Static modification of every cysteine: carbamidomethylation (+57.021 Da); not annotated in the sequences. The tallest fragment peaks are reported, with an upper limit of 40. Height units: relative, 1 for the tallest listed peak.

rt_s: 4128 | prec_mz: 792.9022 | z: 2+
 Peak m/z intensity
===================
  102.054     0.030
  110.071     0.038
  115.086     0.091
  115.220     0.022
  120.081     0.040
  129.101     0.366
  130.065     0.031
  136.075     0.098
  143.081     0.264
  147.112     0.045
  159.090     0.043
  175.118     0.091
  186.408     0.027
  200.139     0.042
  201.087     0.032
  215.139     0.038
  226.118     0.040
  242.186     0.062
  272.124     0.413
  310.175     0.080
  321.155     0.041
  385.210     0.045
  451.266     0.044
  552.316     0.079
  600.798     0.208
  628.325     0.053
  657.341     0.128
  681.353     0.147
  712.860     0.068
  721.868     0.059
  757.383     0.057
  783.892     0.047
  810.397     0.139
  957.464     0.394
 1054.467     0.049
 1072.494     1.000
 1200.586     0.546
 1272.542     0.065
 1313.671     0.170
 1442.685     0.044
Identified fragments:
* 102.054 = immonium E
* 115.086 = a2
* 120.081 = immonium F
* 136.075 = immonium Y
* 143.081 = b2
* 175.118 = y1
* 201.087 = int. AE
* 215.139 = int. TL
* 242.186 = int. LK
* 272.124 = b3
* 321.155 = y2-17
* 385.210 = b4
* 451.266 = y3
* 552.316 = y4
* 600.798 = y9^2
* 628.325 = b6
* 657.341 = y10^2
* 681.353 = y5
* 712.860 = y11-18^2
* 721.868 = y11^2
* 757.383 = y12^2
* 783.892 = p-18^2
* 810.397 = y6
* 957.464 = y7
* 1054.467 = y8-18
* 1072.494 = y8
* 1200.586 = y9
* 1313.671 = y10
Likeliest peptide: AAELKDFEETLYR 99%
Mods: none
Precursor mass error: +4.2 ppm
Matched intensity: 84%
Taxon: Toxoplasma gondii
Order taken from the database: L11-Y12

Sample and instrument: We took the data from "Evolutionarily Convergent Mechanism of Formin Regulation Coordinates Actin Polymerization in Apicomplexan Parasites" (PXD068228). Biological source: Toxoplasma gondii ME49. Conditions of this sample: strain: ME49; extract: in-gel tryptic digest. Peptides were generated by digestion with trypsin. Mass spectrometer: Orbitrap Eclipse.